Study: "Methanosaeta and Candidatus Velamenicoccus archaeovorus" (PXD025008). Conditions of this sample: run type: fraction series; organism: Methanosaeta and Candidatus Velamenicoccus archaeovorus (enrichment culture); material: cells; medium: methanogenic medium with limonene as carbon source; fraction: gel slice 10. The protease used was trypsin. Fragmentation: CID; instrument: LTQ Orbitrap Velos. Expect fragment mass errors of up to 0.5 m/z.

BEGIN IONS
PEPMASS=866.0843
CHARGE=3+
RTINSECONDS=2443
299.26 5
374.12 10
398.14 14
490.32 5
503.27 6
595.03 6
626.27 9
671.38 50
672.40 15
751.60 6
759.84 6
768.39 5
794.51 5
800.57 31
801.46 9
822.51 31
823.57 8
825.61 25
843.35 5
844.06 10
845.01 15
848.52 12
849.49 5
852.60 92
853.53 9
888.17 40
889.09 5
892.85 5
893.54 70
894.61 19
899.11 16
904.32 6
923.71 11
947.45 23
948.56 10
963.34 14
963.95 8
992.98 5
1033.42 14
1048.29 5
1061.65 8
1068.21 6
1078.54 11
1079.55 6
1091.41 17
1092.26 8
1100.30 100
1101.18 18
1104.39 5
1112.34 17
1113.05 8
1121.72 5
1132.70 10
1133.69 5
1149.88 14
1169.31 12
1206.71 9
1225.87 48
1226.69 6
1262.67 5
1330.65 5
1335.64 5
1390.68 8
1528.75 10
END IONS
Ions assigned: b3 = 299.26, b4 = 398.14, y4 = 503.27, y6 = 671.38, y6 13C = 672.40, y13++ = 768.39, a8 = 794.51, y7 = 800.57, y7 13C = 801.46, b8 = 822.51, b8 13C = 823.57, b16++ = 825.61, y15++ = 852.60, y16++ = 888.17, b9 = 893.54, b9 13C = 894.61, b17++ = 899.11, y17++ = 923.71, y8 = 947.45, y8 13C = 948.56, b18++ = 963.34, b11 = 1061.65, y9 = 1078.54, y9 13C = 1079.55, y20++ = 1100.30, b21++ = 1112.34, b12 = 1132.70, b12 13C = 1133.69, y21++ = 1149.88, b22++ = 1169.31, y10 = 1206.71, b23++ = 1225.87, y11 = 1335.64, b14 = 1390.68
Shortlist:
1. VAQVPQQAAPAAEEQMM[Oxidation]EPAENLK	98%
Monoisotopic mass: 2595.2309 Da; Mass error: +0.1 ppm; Share of listed intensity explained: 76%; Bond coverage: 17 of 23; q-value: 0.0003; Precursor neutral mass: 2595.231 Da; Stretches of unproven order: V1-Q3, P5-Q7, P10-A11, P19-A20